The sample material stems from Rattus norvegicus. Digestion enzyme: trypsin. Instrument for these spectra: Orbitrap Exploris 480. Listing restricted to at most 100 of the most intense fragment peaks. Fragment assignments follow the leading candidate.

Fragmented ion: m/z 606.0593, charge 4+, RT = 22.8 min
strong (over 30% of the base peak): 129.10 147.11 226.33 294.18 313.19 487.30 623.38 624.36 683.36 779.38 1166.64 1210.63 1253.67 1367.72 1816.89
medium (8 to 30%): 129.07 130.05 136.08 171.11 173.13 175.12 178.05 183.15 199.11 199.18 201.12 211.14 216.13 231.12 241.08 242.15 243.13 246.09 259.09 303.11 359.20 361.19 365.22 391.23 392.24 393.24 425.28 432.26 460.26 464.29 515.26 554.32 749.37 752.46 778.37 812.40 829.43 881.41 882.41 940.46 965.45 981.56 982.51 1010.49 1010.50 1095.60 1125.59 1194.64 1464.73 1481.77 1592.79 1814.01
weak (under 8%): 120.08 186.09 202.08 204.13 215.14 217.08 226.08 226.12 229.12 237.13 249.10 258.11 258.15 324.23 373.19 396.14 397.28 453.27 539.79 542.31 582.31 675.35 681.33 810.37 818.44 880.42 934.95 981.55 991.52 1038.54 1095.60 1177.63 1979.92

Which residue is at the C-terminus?
Lysine, symbol K.

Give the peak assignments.
mz,ion
147.11,y1 +K
487.30,y4 +PSR
624.36,y5 +H
752.46,y6 +K
981.56,y8 +TQ
1095.60,y9 +N
1166.64,y10 +A
1253.67,y11 +S
1367.72,y12 +N
1481.77,y13 +N
199.11,b2 +TP
425.28,b4 +II
554.32,b5 +E
683.36,b6 +E
812.40,b7 +E
940.46,b8 +Q
129.10,y1-H2O
539.79,y9-NH3^2
675.35,y12-H2O^2
1464.73,y13-NH3
1592.79,y14-NH3
1979.92,y17-NH3
294.18,b3-H2O
171.11,a2
397.28,a4
324.23,internal PII
453.27,internal PIIE
582.31,internal PIIEE

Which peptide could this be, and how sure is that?
TPIIEEEQNNSANTQKHPSRK (0.98)